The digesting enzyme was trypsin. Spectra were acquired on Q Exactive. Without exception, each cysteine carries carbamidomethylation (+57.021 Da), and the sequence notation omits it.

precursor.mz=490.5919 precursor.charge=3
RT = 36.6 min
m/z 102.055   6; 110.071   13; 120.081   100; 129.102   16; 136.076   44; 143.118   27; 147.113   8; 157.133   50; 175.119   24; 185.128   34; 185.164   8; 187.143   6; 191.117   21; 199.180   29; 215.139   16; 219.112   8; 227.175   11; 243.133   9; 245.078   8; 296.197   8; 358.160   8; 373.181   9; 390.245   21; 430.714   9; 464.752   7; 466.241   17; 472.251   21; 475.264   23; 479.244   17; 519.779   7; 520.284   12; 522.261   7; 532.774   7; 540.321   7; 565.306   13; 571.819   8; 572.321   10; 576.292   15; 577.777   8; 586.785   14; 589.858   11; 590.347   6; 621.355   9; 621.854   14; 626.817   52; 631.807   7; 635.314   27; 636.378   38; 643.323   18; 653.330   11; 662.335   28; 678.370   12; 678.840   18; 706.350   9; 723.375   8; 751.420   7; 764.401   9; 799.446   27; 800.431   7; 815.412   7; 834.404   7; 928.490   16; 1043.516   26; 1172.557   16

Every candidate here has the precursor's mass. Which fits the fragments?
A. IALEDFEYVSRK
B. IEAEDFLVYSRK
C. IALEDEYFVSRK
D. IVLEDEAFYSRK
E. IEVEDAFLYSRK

Selected: C, IALEDEYFVSRK.

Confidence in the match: 99%
Peak identities:
mz,ion
102.055,immonium E
120.081,immonium F
129.102,y1-H2O
136.076,immonium Y
147.113,y1
157.133,a2
185.128,b2
215.139,int LE-CO
243.133,int LE
245.078,int ED
358.160,int LED
390.245,y3
464.752,y7++
522.261,y8++
577.777,y9-H2O++
586.785,y9++
636.378,y5
643.323,y10++
653.330,b11-H2O++
662.335,b11++
678.840,y11++
799.446,y6
928.490,y7
1043.516,y8
1172.557,y9